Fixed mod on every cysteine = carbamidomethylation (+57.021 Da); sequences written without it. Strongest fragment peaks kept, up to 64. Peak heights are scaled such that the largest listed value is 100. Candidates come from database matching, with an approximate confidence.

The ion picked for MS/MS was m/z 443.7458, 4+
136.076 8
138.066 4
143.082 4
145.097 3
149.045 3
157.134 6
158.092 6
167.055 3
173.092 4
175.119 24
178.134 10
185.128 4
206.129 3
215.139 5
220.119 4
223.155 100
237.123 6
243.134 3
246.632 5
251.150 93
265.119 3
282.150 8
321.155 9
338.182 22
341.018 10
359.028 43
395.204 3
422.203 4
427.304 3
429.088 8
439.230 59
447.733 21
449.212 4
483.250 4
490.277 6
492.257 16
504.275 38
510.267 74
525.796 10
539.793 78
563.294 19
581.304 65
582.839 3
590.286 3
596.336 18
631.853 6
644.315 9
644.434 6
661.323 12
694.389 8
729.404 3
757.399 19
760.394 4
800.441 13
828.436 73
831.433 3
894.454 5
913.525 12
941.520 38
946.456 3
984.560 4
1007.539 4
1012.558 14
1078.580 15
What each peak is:
136.076	Y immonium
143.082	AA internal
145.097	AT-CO internal
157.134	LA-CO internal
158.092	y1-NH3
173.092	AT internal
175.119	y1
185.128	LA internal
215.139	EL-CO internal
220.119	y3++
223.155	a2
237.123	TY-CO internal
243.134	EL internal
246.632	y4-H2O++
251.150	b2
265.119	TY internal
282.150	y5-H2O++
321.155	y2-NH3
338.182	y2
422.203	y3-NH3
439.230	y3
447.733	b7++
492.257	y4-H2O
504.275	b8++
510.267	y4
539.793	b9++
563.294	y5-H2O
581.304	y5
596.336	b10++
631.853	b11++
644.315	PNRFE internal
694.389	y6
757.399	PNRFEL internal
894.454	b7
1007.539	b8
1078.580	b9
Matches:
1. HIPNRFELALAATYR | 0.98
Modifications: none | Chemical formula: C81H126N24O21 | Explained intensity: 72% | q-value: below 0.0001 | Protein match: DNA-directed RNA polymerase subunit omega (rpoZ, Q0KD22) | Protein's organism: Cupriavidus necator | Residues whose order the peaks leave open: H1-I2, P3-E7

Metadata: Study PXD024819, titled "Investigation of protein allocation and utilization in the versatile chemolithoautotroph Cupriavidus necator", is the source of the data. The sample comes from Cupriavidus necator H16. Sample details: strain: H16 (DSM 428); genome: GCA_000009285.2; material: whole cells; setting: chemostat steady state; medium: minimal medium, ammonium limitation (fructose carbon source); dilution rate: 0.20 per hour. Proteins were proteolysed with trypsin. MS/MS on Q Exactive HF, fragmentation by HCD.